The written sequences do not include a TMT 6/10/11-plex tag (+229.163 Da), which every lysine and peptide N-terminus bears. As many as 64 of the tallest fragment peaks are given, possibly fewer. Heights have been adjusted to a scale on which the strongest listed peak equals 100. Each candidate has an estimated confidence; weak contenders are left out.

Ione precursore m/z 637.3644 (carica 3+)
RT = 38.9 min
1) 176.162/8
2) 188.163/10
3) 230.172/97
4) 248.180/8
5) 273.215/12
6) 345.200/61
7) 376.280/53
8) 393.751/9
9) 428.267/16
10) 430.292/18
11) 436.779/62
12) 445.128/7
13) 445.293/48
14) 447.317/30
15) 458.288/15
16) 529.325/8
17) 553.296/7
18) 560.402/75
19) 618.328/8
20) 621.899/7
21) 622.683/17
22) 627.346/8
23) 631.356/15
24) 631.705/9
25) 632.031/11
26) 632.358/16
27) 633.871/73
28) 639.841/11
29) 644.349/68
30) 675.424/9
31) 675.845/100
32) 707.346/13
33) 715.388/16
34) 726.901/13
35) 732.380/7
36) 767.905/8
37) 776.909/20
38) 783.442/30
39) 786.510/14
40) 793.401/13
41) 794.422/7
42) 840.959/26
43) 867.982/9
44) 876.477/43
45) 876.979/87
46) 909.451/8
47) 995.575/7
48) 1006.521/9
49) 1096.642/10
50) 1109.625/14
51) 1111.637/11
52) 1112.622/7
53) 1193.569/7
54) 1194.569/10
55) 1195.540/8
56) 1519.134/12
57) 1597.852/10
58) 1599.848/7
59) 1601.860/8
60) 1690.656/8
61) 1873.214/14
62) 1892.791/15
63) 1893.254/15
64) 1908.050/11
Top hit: DIADAVTAAGVDIAK with a sodium ion in place of a proton (+21.982 Da); the site is not settled
Certainty: highly likely
Peak identities:
1) 176.162/8 "none"
2) 188.163/10 "none"
3) 230.172/97 "cleaved tag"
4) 248.180/8 "none"
5) 273.215/12 "none"
6) 345.200/61 "b1"
7) 376.280/53 "y1"
8) 393.751/9 "none"
9) 428.267/16 "none"
10) 430.292/18 "a2"
11) 436.779/62 "none"
12) 445.128/7 "none"
13) 445.293/48 "none"
14) 447.317/30 "y2"
15) 458.288/15 "b2"
16) 529.325/8 "b3"
17) 553.296/7 "none"
18) 560.402/75 "y3"
19) 618.328/8 "none"
20) 621.899/7 "none"
21) 622.683/17 "none"
22) 627.346/8 "none"
23) 631.356/15 "precursor-H2O^3"
24) 631.705/9 "none"
25) 632.031/11 "none"
26) 632.358/16 "none"
27) 633.871/73 "y11^2"
28) 639.841/11 "none"
29) 644.349/68 "b4"
30) 675.424/9 "none"
31) 675.845/100 "none"
32) 707.346/13 "none"
33) 715.388/16 "b5"
34) 726.901/13 "y13^2"
35) 732.380/7 "none"
36) 767.905/8 "none"
37) 776.909/20 "none"
38) 783.442/30 "y14^2"
39) 786.510/14 "none"
40) 793.401/13 "none"
41) 794.422/7 "none"
42) 840.959/26 "none"
43) 867.982/9 "none"
44) 876.477/43 "none"
45) 876.979/87 "none"
46) 909.451/8 "none"
47) 995.575/7 "y8"
48) 1006.521/9 "none"
49) 1096.642/10 "y9"
50) 1109.625/14 "none"
51) 1111.637/11 "none"
52) 1112.622/7 "none"
53) 1193.569/7 "none"
54) 1194.569/10 "none"
55) 1195.540/8 "none"
56) 1519.134/12 "none"
57) 1597.852/10 "none"
58) 1599.848/7 "none"
59) 1601.860/8 "none"
60) 1690.656/8 "none"
61) 1873.214/14 "none"
62) 1892.791/15 "none"
63) 1893.254/15 "none"
64) 1908.050/11 "none"

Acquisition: Digestion enzyme: trypsin. Fragmentation = HCD.